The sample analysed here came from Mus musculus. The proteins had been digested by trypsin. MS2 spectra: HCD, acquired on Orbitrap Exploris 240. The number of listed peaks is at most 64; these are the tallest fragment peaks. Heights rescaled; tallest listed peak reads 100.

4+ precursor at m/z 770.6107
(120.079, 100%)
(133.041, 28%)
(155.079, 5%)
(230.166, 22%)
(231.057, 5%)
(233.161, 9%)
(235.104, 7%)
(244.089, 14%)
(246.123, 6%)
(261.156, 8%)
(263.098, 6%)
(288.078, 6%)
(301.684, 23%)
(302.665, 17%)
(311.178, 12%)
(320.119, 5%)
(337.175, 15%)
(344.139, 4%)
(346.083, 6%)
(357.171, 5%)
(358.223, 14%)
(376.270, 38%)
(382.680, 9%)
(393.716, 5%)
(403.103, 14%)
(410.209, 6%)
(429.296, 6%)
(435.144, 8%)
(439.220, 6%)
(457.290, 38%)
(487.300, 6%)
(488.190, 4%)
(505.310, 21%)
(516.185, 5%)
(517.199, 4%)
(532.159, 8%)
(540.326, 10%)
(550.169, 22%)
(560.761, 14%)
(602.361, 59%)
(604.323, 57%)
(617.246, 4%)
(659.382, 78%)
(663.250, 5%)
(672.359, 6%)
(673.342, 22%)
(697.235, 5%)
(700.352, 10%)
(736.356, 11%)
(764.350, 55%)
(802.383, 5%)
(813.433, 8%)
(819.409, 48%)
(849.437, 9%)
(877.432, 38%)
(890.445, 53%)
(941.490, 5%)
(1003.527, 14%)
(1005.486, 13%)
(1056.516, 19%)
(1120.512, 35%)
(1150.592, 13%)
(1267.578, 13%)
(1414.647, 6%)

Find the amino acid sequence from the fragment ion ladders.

The precursor's neutral mass is 3078.414 Da, given m/z 770.6107 and charge 4+.

y-ion series, C-terminus onward, starting at 19.018 (water plus a proton):
y1 376.270: +357.252 = K(+229.16)
y2 505.310: +129.040 = E
y3 602.361: +97.051 = P
y4 659.382: +57.021 = G
y5 819.409: +160.027 = C(+57.02)
y6 890.445: +71.036 = A
y7 1003.527: +113.082 = L/I
y8 1150.592: +147.065 = F
Whole peptide (MH+) minus the last y ion: 1928.83 = a stretch that the mass alone does not identify

b ladder, read from the N-terminal end, beginning with a proton (1.007):
b1 358.223: +357.216 = Q with the terminal +229.16
b2 457.290: +99.067 = V
b3 604.323: +147.033 = M(+15.99)
b4 764.350: +160.027 = C(+57.02)
b5 877.432: +113.082 = L/I
b6 1005.486: +128.054 = Q
b7 1120.512: +115.026 = D
b8 1267.578: +147.066 = F
b9 1414.647: +147.069 = F

Between the cleavages of b 1414.647 and y 1150.592, by the precursor mass: 515.19 = a stretch that the mass alone does not identify

These steps get as far as [TMT6plex]-QVM[Oxidation]C[Carbamidomethyl]LQDFF<515.19>FLAC[Carbamidomethyl]GPEK[TMT6plex], leaving the gaps open. Leu and Ile weigh the same, so both are written L.

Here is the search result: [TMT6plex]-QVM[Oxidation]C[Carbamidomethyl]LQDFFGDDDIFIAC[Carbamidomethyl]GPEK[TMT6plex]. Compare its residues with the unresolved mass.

515.19: GDDDI, 515.186 by calculation
Calculated mass 3078.454 Da; observed 3078.414 Da.

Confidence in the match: 99%
Peak annotations:
  120.079 imm F
  133.041 imm C(cam)
  155.079 int(GP)
  230.166 whole tag
  231.057 int(DD)
  233.161 int(IF-CO)
  235.104 int(DF-CO)
  244.089 int(QD)
  261.156 int(IF)
  263.098 int(DF)
  288.078 int(GDD)
  301.684 y3²⁺
  320.119 int(FGD)
  344.139 int(DDI)
  346.083 int(DDD)
  357.171 int(LQD)
  358.223 b1
  376.270 y1
  403.103 int(GDDD)
  410.209 y5²⁺
  429.296 a2
  435.144 int(FGDD)
  457.290 b2
  487.300 y2-H2O
  505.310 y2
  517.199 int(C[Carbamidomethyl]LQD)
  540.326 b3-CH4SO
  602.361 y3
  604.323 b3
  659.382 y4
  700.352 b4-CH4SO
  736.356 a4
  764.350 b4
  802.383 y5-NH3
  813.433 b5-CH4SO
  819.409 y5
  849.437 a5
  877.432 b5
  890.445 y6
  941.490 b6-CH4SO
  1003.527 y7
  1005.486 b6
  1056.516 b7-CH4SO
  1120.512 b7
  1150.592 y8
  1267.578 b8
  1414.647 b9